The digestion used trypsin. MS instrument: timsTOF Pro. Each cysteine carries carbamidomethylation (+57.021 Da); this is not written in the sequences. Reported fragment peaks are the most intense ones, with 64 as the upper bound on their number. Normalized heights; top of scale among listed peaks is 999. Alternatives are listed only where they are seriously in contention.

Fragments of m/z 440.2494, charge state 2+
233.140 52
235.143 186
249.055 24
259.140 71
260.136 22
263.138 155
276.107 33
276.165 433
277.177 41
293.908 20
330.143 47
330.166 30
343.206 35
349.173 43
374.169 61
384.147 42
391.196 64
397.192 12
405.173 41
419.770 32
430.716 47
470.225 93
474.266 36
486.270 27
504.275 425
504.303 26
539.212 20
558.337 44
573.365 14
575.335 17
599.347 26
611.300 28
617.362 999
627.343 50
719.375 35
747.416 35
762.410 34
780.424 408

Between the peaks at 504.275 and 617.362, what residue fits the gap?
Difference 113.087, in line with leucine or isoleucine (L/I) (residue mass 113.084).

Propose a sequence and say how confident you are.
VYILDTR, probability 0.99

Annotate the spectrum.
276.165 [y2+], 391.196 [y3+], 504.275 [y4+], 617.362 [y5+], 780.424 [y6+], 263.138 [b2+], 259.140 [y2-NH3+], 374.169 [y3-NH3+], 486.270 [y4-H2O+], 599.347 [y5-H2O+], 762.410 [y6-H2O+], 235.143 [a2+], 330.166 [int(LDT)]

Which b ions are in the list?
b2.